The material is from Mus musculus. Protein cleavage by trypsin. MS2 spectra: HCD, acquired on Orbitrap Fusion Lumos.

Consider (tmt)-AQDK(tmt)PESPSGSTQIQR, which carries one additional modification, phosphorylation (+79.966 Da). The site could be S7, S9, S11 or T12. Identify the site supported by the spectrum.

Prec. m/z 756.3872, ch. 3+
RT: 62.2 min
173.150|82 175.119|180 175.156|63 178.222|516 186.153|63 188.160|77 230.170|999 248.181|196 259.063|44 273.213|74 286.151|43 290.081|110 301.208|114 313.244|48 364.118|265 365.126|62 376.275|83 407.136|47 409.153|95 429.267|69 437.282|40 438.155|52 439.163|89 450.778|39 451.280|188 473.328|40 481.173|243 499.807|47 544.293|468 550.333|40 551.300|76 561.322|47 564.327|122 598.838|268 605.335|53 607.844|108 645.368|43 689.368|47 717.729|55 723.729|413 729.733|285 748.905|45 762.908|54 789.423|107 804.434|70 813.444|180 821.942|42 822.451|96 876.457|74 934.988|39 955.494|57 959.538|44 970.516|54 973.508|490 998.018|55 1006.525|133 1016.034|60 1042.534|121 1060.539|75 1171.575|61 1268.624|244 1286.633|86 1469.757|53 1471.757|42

Take y8+ at 876.457 and y9+ at 973.508: this evidence fits S7 and not S9. The ion evidence from y7+ at 789.423, y8+ at 876.457 and y9+ at 973.508 matches a modified S7 and not a modification on S11. On the basis of y7+ at 789.423, y8+ at 876.457 and y9+ at 973.508, the site that fits is S7, not T12. The site of modification is S7; the peptide is (tmt)-AQDK(tmt)PES(ph)PSGSTQIQR.

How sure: very strong
Annotated peaks:
175.119: y1+
645.368: y5+
789.423: y7+
876.457: y8+
973.508: y9+
301.208: b1+
429.267: b2+
544.293: b3+
451.280: b4++
499.807: b5++
564.327: b6++
286.151: y2-NH3+
955.494: y9-H2O+
1042.534: y10-H3PO4+
1171.575: y11-H3PO4+
1268.624: y12-H3PO4+
934.988: y15-H3PO4++
598.838: b7-H3PO4++
762.908: b11-H3PO4++
273.213: a1+
723.729: precursor-H3PO4+++
230.170: intact tag